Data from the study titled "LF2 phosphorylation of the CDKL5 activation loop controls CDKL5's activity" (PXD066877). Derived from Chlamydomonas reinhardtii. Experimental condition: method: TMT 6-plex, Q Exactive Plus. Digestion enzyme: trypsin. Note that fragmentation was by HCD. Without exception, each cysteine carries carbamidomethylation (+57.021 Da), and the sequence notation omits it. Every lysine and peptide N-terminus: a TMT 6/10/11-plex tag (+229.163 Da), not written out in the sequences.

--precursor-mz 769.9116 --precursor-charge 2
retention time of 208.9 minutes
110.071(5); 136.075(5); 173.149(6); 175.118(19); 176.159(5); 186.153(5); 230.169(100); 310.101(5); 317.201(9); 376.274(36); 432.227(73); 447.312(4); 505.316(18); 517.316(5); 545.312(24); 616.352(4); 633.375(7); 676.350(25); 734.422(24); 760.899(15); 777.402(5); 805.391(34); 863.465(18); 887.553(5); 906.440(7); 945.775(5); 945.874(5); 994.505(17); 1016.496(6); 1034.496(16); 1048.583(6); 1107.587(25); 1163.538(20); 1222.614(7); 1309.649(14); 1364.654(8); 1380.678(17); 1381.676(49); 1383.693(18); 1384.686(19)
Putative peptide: SDLMETQEK
How sure: 0.99
PTMs: only the fixed ones
Chemical formula: C59[13C]8H113N13[15N]2O23S
Calculated monoisotopic mass: 1537.8064 Da
Precursor error: +1.5 ppm
Intensity explained: 71%
Bonds covered: 8 of 8
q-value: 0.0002
Protein match: Cilia- and flagella-associated protein 58 (CFAP58, A8HUA1)
Residues: 171-179
Protein's organism: Chlamydomonas reinhardtii
Observed mass: 1537.809 Da
Order taken from the database: none
Fragment matches: intact tag (230.17), b1 (317.20), y1 (376.27), b2 (432.23), y2 (505.32), a3 (517.32), b3 (545.31), y3-NH3 (616.35), y3 (633.38), b4 (676.35), y4 (734.42), precursor-H2O++ (760.90), a5 (777.40), b5 (805.39), y5 (863.47), b6 (906.44), y6 (994.51), b7-H2O (1016.50), b7 (1034.50), y7 (1107.59), b8 (1163.54), y8 (1222.61)